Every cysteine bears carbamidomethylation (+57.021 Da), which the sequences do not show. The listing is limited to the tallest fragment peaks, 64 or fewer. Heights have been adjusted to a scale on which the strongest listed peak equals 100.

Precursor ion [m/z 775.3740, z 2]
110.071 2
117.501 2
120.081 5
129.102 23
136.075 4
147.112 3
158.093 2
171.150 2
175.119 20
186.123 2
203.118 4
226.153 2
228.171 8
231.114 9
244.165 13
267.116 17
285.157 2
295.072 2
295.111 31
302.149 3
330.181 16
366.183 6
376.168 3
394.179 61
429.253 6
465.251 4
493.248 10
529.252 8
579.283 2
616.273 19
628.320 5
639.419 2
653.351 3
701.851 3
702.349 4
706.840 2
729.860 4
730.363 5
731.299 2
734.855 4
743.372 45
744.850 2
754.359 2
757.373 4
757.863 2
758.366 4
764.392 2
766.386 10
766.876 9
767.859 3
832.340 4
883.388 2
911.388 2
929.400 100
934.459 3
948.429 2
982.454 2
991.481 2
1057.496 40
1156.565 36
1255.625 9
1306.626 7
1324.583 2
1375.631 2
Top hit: M[Oxidation]FVVKPTDYYDR [confident]
Modified residues: oxidation on M1
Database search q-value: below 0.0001
Measured neutral mass: 1548.733 Da
Order taken from the database: Y9-D11
Peaks accounted for: 120.081 (imm F) | 136.075 (imm Y) | 158.093 (y1-NH3+) | 175.119 (y1+) | 226.153 (int(KP)) | 228.171 (int(VK)) | 231.114 (b2-CH4SO+) | 267.116 (a2+) | 295.111 (b2+) | 330.181 (b3-CH4SO+) | 366.183 (a3+) | 376.168 (b3-H2O+) | 394.179 (b3+) | 429.253 (b4-CH4SO+) | 465.251 (a4+) | 493.248 (b4+) | 529.252 (y8++) | 616.273 (y4+) | 628.320 (y10++) | 701.851 (y11++) | 702.349 (y11++ iso1) | 731.299 (y5+) | 743.372 (parent-CH4SO++) | 832.340 (y6+) | 911.388 (y7-H2O+) | 929.400 (y7+) | 1057.496 (y8+) | 1156.565 (y9+) | 1255.625 (y10+) | 1375.631 (b11+)

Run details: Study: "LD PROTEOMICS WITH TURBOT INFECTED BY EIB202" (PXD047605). Sample: Scophthalmus maximus. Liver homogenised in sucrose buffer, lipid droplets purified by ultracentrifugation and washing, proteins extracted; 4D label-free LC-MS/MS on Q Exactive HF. The sample: material: liver lipid droplets; time: 48 hours post-injection; treatment: PBS injection (control). The protein sample was treated with trypsin for digestion. Instrument: Q Exactive HF, HCD.